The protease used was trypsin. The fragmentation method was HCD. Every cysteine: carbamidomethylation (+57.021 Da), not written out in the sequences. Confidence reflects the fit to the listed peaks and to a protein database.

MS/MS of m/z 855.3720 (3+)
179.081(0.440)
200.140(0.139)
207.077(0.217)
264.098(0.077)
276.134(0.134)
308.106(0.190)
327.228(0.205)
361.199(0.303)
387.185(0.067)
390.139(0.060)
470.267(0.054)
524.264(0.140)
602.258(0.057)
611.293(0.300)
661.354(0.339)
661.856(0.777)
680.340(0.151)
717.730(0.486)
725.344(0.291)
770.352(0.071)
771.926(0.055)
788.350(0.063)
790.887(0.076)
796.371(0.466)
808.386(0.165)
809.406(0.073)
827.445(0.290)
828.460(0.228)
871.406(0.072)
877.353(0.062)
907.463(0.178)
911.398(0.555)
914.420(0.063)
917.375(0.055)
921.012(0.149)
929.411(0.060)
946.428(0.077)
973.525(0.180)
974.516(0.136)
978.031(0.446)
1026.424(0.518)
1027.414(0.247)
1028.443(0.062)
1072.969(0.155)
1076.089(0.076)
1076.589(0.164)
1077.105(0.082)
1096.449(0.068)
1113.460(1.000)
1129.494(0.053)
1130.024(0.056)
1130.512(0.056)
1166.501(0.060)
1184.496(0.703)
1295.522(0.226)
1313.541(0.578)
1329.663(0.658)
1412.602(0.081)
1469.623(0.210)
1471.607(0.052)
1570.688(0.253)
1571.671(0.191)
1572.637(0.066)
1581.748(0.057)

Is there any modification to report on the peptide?
Yes, it has carbamylation on the N-terminus.

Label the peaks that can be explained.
[(179.081, "a1"), (207.077, "b1"), (264.098, "b2"), (361.199, "y2"), (387.185, "TGVE internal"), (390.139, "b4-H2O"), (524.264, "y3"), (611.293, "y4"), (725.344, "y5"), (796.371, "y6"), (877.353, "b9-H2O"), (911.398, "y7"), (1026.424, "y8"), (1096.449, "y9-NH3"), (1113.460, "y9"), (1166.501, "y10-H2O"), (1184.496, "y10"), (1295.522, "y11-H2O"), (1313.541, "y11"), (1412.602, "y12"), (1469.623, "y13"), (1570.688, "y14")]

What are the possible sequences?
(carb)-YGSGSGQQSVTGVEASDDANSYWR
Confidence in the match: confident, 99%